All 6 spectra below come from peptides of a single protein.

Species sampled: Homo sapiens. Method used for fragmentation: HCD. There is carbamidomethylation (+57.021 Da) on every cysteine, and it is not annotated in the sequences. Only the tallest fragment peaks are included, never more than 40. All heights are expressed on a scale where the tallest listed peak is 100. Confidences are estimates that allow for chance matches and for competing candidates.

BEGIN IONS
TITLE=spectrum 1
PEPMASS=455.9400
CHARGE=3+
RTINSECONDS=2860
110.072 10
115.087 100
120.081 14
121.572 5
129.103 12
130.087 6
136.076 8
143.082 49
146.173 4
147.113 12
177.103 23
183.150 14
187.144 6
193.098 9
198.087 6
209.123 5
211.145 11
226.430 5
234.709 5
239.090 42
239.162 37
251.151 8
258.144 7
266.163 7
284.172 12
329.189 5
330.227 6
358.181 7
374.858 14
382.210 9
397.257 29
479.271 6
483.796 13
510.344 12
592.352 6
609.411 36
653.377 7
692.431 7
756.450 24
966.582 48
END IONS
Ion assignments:
147.113,y1
284.172,y2
397.257,y3
510.344,y4
609.411,y5
756.450,y6
966.582,y8
483.796,y8^2
143.082,b2
129.103,y1-H2O
130.087,y1-NH3
266.163,y2-H2O
382.210,b5-H2O
592.352,b7-H2O
115.087,a2
183.150,LP-CO internal
211.145,LP internal
251.151,IH internal
258.144,SGL internal
358.181,PLM[Oxidation] internal
110.072,imm(H)
Ranked matches:
1. AASGLPLM[Oxidation]VIIHK: 90%

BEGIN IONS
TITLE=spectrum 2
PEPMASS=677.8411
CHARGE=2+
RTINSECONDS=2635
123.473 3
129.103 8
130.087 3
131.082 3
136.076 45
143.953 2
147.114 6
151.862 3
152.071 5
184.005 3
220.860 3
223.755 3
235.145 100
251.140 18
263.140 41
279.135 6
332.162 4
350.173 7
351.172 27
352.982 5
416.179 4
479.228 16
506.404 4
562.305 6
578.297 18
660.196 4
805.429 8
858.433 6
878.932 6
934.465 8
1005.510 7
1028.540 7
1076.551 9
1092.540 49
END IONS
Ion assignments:
147.114,y1
351.172,y3
479.228,y4
578.297,y5
805.429,y7
934.465,y8
1005.510,y9
1092.540,y10
263.140,b2
350.173,b3
129.103,y1-H2O
130.087,y1-NH3
1028.540,y10-CH4SO
332.162,b3-H2O
858.433,b8-H2O
235.145,a2
416.179,SAEQ internal
136.076,imm(Y)
Ranked matches:
1. YVSAEQVVQGM[Oxidation]K: 99%

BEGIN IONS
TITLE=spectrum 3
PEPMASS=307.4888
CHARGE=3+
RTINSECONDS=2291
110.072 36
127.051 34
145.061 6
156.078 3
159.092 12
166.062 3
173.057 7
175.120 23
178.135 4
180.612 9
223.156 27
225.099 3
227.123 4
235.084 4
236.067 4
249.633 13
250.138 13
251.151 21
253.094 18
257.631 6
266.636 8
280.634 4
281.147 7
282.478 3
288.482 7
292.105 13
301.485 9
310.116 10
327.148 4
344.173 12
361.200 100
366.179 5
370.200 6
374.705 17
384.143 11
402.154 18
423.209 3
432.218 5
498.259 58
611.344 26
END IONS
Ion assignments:
175.120,y1
361.200,y2
498.259,y3
249.633,y3^2
611.344,y4
374.705,y5^2
250.138,y5^3
432.218,y6^2
288.482,y6^3
173.057,b2
310.116,b3
280.634,b5^2
344.173,y2-NH3
423.209,y6-H2O^2
292.105,b3-H2O
145.061,a2
301.485,precursor-H2O^3
223.156,HI-CO internal
225.099,DH-CO internal
251.151,HI internal
253.094,DH internal
366.179,DHI internal
110.072,imm(H)
159.092,imm(W)
Ranked matches:
1. GDHIHWR: 99%

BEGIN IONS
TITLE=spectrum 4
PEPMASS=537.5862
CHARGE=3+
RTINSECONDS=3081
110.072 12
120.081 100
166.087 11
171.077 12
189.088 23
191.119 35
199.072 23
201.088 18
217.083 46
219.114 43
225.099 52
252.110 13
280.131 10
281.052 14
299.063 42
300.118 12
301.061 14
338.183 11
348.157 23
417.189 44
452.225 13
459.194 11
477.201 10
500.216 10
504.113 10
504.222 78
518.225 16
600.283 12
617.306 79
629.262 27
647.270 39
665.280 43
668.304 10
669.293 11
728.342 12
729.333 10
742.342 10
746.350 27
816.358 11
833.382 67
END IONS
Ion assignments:
166.087,y1
280.131,y2
417.189,y3
504.222,y4
617.306,y5
746.350,y6
833.382,y7
219.114,b2
348.157,b3
665.280,b6
600.283,y5-NH3
728.342,y6-H2O
816.358,y7-NH3
518.225,b5-H2O
647.270,b6-H2O
191.119,a2
171.077,ST-H2O internal
189.088,ST internal
199.072,ES-H2O internal
201.088,AE internal
217.083,ES internal
225.099,SH internal
252.110,HN internal
338.183,LSH internal
452.225,LSHN internal
110.072,imm(H)
120.081,imm(F)
Ranked matches:
1. FAESTEISELSHNF: 99%

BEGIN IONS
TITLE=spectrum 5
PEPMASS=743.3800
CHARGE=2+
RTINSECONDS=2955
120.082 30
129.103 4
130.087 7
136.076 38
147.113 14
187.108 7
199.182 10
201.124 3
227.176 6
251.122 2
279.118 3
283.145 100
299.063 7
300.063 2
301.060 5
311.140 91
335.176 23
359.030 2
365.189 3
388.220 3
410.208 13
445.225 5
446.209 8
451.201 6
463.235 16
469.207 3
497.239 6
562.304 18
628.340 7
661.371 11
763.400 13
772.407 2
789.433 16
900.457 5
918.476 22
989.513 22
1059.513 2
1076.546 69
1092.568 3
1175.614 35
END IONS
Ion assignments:
147.113,y1
335.176,y3
463.235,y4
562.304,y5
661.371,y6
789.433,y7
918.476,y8
989.513,y9
1076.546,y10
1175.614,y11
311.140,b2
410.208,b3
497.239,b4
129.103,y1-H2O
130.087,y1-NH3
445.225,y4-H2O
446.209,y4-NH3
772.407,y7-NH3
900.457,y8-H2O
1059.513,y10-NH3
283.145,a2
187.108,VS internal
120.082,imm(F)
136.076,imm(Y)
Ranked matches:
1. FYVSAEQVVQGMK: 99%

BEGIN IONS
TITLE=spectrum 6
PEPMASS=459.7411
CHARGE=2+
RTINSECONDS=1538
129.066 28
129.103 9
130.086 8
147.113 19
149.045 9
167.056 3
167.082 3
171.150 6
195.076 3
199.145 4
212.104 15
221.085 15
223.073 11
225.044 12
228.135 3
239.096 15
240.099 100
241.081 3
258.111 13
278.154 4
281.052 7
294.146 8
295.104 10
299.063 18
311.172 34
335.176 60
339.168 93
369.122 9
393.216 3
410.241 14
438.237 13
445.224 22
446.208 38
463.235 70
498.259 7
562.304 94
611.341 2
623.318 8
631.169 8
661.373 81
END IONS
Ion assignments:
147.113,y1
278.154,y2
335.176,y3
463.235,y4
562.304,y5
661.373,y6
258.111,b2
129.103,y1-H2O
130.086,y1-NH3
445.224,y4-H2O
446.208,y4-NH3
240.099,b2-H2O
241.081,b2-NH3
339.168,b3-H2O
438.237,b4-H2O
623.318,b6-H2O
171.150,VV-CO internal
199.145,VV internal
228.135,QV internal
Ranked matches:
1. EQVVQGMK: 99%

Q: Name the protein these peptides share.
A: Thioredoxin domain-containing protein 12 (TXNDC12, O95881).

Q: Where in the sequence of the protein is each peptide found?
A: GDHIHWR (35-41), AASGLPLMVIIHK (51-63), FAESTEISELSHNF (76-89), FYVSAEQVVQGMK (140-152), YVSAEQVVQGMK (141-152), EQVVQGMK (145-152).

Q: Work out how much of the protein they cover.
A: 27% of the sequence (47 out of 172 residues).